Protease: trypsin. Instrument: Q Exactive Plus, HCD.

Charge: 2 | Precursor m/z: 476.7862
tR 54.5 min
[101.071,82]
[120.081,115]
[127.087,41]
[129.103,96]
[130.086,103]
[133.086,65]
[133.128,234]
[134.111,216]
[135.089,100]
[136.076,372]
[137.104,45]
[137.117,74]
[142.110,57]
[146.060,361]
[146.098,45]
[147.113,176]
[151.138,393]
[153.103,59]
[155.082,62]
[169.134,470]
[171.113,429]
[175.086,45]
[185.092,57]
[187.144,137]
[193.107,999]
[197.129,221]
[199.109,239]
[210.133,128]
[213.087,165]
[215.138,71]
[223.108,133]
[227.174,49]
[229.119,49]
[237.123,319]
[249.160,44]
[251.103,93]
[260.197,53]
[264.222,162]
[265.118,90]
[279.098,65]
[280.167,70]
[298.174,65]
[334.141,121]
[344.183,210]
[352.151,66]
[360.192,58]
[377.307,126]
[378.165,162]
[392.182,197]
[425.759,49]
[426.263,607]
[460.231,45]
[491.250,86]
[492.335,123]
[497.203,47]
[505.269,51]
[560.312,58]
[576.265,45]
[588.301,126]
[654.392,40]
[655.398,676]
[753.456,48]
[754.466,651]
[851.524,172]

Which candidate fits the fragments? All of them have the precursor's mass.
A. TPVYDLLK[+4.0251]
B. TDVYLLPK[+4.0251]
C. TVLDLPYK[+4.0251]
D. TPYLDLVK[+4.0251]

Select A (TPVYDLLK[+4.0251]). Compare the matched b and y ions: 11 for A, 3 for B, 3 for C and 5 for D.

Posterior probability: 0.99
Peak labels:
| m/z | ion |
|---|---|
| 133.128 | y1-H2O |
| 134.111 | y1-NH3 |
| 136.076 | immonium Y |
| 151.138 | y1 |
| 169.134 | internal PV-CO |
| 171.113 | a2 |
| 197.129 | internal PV |
| 199.109 | b2 |
| 227.174 | internal LL |
| 229.119 | internal DL |
| 251.103 | internal YD-CO |
| 264.222 | y2 |
| 279.098 | internal YD |
| 280.167 | b3-H2O |
| 298.174 | b3 |
| 360.192 | internal PVY |
| 377.307 | y3 |
| 378.165 | internal VYD |
| 392.182 | internal YDL |
| 426.263 | y7²⁺ |
| 491.250 | internal VYDL |
| 492.335 | y4 |
| 505.269 | internal YDLL |
| 576.265 | b5 |
| 588.301 | internal PVYDL |
| 655.398 | y5 |
| 754.466 | y6 |
| 851.524 | y7 |